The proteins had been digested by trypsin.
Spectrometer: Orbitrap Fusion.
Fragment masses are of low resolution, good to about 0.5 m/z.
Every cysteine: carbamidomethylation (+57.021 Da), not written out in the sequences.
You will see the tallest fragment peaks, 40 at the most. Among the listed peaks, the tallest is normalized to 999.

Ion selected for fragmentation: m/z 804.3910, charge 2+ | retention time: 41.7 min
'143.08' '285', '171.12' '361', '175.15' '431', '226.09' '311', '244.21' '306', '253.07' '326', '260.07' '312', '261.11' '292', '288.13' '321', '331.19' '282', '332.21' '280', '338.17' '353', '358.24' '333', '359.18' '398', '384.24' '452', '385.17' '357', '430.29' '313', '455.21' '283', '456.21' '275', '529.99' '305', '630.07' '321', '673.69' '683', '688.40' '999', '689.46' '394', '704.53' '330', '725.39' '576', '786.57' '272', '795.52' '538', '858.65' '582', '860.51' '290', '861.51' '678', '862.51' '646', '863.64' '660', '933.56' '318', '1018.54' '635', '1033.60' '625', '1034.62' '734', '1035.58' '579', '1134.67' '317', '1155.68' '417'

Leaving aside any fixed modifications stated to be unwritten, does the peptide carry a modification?
No.

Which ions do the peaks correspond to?
| m/z | ion |
|---|---|
| 175.15 | y1 |
| 688.40 | y6 |
| 858.65 | y8 |
| 1018.54 | y9 |
| 1155.68 | y10 |
| 704.53 | y12++ |
| 338.17 | b3 |
| 795.52 | precursor-H2O++ |
| 689.46 | y6 13C |

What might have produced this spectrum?
EAHDHCGLPVAVFR (very strong, 99%)